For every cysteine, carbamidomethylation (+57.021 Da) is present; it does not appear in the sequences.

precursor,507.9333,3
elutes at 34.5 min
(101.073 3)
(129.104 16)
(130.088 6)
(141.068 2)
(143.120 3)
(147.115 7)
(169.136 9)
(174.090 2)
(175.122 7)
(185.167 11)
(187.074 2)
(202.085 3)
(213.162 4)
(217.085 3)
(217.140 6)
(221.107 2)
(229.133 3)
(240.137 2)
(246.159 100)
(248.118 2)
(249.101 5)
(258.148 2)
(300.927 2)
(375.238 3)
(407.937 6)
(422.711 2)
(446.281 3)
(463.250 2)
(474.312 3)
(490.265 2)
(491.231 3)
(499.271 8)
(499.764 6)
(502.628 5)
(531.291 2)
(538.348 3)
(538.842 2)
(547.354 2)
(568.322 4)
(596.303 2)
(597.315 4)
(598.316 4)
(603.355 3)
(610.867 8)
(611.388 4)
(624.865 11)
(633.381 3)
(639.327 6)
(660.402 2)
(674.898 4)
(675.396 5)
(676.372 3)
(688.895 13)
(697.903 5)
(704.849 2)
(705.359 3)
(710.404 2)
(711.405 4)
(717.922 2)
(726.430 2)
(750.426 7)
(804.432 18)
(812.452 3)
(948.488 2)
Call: LMSEIDKNTDVTR, probability 90%
Modifications: none | Molecular formula: C62H108N18O24S | Calculated monoisotopic mass: 1520.7505 Da | Mass error: +18.1 ppm | Cleavages seen: 8 of 12 | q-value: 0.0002 | Protein: Cyclic-di-AMP phosphodiesterase (cdnD, A0A1D2KFL5) | Measured neutral mass: 1520.778 Da
Fragment annotation: 175.12 [y1], 639.33 [y11^2], 217.14 [a2], 705.36 [y6], 375.24 [y3], 704.85 [y12^2], 948.49 [y8], 531.29 [y9^2], 490.27 [y4]

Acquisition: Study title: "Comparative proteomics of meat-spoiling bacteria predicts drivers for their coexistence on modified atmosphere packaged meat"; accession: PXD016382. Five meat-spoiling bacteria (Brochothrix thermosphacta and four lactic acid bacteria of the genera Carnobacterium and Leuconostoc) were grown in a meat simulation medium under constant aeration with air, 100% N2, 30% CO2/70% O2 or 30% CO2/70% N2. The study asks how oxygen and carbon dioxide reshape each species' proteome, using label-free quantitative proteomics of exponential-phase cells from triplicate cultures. Conditions of this sample: material: bacterial cells; medium: meat simulation medium; time: exponential growth phase. Proteins were cut into peptides with trypsin. Tandem mass spectra were obtained on Q Exactive HF-X by means of HCD fragmentation.